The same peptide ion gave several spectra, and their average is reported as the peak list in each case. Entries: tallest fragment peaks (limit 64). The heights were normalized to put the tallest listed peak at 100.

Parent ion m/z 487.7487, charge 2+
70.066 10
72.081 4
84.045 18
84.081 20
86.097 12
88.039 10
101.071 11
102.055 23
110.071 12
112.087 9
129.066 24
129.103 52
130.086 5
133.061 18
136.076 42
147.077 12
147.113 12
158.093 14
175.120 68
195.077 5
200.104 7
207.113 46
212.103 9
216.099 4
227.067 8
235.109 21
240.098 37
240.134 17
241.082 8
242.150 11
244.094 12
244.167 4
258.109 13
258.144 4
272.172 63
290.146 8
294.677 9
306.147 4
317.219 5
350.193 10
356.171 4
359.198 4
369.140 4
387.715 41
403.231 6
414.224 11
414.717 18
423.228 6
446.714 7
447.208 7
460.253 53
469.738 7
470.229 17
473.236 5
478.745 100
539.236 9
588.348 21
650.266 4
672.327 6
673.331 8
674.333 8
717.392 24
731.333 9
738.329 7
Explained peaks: 175.120 = y1 +R, 290.146 = y2 +D, 403.231 = y3 +L, 460.253 = y4 +G, 588.348 = y5 +K, 294.677 = y5++, 717.392 = y6 +E, 359.198 = y6++, 423.228 = y7++ +Q, 258.109 = b2 +EQ, 158.093 = y1-NH3, 350.193 = y6-H2O++, 414.224 = y7-H2O++, 414.717 = y7-NH3++, 240.098 = b2-H2O, 241.082 = b2-NH3, 369.140 = b3-H2O, 102.055 = a1, 478.745 = p-H2O++, 240.134 = internal EK-H2O, 258.144 = internal EK, 84.045 = Imm-E-H2O, 84.081 = Imm-K-NH3, 86.097 = Imm-L/I, 88.039 = Imm-D, 101.071 = Imm-Q, 112.087 = Imm-R-NH3
Proposed peptides:
1) EQEKGLDR (99%)
Mods: none; Intensity explained: 50%; Bonds covered: 7 of 7; Protein match: Tryptophanase (tnaA, P0A853)

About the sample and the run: Derived from Escherichia coli. Fragmentation method: HCD.